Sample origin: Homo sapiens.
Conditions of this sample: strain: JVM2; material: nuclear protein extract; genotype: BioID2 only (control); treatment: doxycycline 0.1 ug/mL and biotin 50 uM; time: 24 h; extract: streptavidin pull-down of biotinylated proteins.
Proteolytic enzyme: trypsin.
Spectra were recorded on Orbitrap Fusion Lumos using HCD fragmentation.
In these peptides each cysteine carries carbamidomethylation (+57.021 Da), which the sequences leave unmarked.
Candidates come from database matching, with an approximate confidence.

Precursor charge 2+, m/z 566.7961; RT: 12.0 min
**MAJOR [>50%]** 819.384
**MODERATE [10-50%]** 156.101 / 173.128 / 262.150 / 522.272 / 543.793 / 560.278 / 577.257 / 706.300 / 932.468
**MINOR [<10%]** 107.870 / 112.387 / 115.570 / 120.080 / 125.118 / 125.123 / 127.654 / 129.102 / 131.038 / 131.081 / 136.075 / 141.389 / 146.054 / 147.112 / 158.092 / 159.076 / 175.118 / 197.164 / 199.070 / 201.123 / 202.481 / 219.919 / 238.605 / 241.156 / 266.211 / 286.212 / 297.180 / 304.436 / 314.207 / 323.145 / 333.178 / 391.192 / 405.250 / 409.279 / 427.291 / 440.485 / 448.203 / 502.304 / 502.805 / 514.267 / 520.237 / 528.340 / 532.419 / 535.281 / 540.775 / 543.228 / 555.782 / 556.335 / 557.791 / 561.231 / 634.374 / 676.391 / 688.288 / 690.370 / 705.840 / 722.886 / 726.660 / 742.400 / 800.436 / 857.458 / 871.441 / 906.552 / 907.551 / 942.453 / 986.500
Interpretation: K(lac)LLEGEESR (leaning)
Neutral mass: 1131.578 Da
Peak assignments:
m/z 819.38: y7
m/z 706.30: y6
m/z 932.47: y8
m/z 577.26: y5
m/z 262.15: y2
m/z 173.13: a1
m/z 427.29: b3
m/z 556.34: b4
m/z 314.21: b2
m/z 286.21: a2
m/z 557.79: prec-H2O++
m/z 871.44: b7
m/z 297.18: b2-NH3
m/z 175.12: y1
m/z 409.28: b3-H2O
m/z 688.29: y6-H2O
m/z 391.19: y3
m/z 528.34: a4
m/z 520.24: y4
m/z 742.40: b6
m/z 158.09: y1-NH3